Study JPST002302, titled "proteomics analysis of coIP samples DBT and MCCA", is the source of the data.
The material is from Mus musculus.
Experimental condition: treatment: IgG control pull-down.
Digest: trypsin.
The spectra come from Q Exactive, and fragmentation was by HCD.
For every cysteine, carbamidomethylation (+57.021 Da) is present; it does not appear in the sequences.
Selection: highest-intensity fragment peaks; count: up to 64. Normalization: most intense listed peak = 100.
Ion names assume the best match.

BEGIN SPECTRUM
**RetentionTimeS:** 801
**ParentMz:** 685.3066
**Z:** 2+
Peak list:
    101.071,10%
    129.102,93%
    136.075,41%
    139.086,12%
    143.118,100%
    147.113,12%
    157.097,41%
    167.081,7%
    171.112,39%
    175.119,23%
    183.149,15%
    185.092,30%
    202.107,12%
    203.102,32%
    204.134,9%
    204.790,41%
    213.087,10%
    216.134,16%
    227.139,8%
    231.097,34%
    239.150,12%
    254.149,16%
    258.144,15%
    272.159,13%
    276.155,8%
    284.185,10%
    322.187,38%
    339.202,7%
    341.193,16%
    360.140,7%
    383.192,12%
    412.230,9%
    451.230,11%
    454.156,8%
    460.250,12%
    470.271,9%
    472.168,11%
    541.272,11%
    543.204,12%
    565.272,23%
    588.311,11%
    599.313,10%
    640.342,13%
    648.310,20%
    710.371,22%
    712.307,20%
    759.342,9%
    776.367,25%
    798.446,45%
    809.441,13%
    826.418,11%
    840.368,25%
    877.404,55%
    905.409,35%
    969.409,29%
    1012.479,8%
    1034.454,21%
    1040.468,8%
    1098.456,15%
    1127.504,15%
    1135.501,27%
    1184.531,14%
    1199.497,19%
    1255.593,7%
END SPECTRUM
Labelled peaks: 175.119 -> y1, 322.187 -> y2, 451.230 -> y3, 565.272 -> y4, 712.307 -> y5, 840.368 -> y6, 969.409 -> y7, 1098.456 -> y8, 1199.497 -> y9, 171.112 -> b2, 272.159 -> b3, 648.310 -> y5-CH4SO, 776.367 -> y6-CH4SO, 905.409 -> y7-CH4SO, 1034.454 -> y8-CH4SO, 1135.501 -> y9-CH4SO, 254.149 -> b3-H2O, 383.192 -> b4-H2O, 143.118 -> a2, 360.140 -> internal TQ[Deamidated]E, 101.071 -> immonium Q
Top hit: GITQ[Deamidated]EQM[Oxidation]NEFR (very high, 99%)
Mods: deamidation on Q4 and oxidation on M7; Molecular formula: C56H88N16O22S; Precursor error: +0.5 ppm; Share of listed intensity explained: 40%; Bond coverage: 9 of 10; Precursor neutral mass: 1368.599 Da; Order not fixed by the main ion series: G1-I2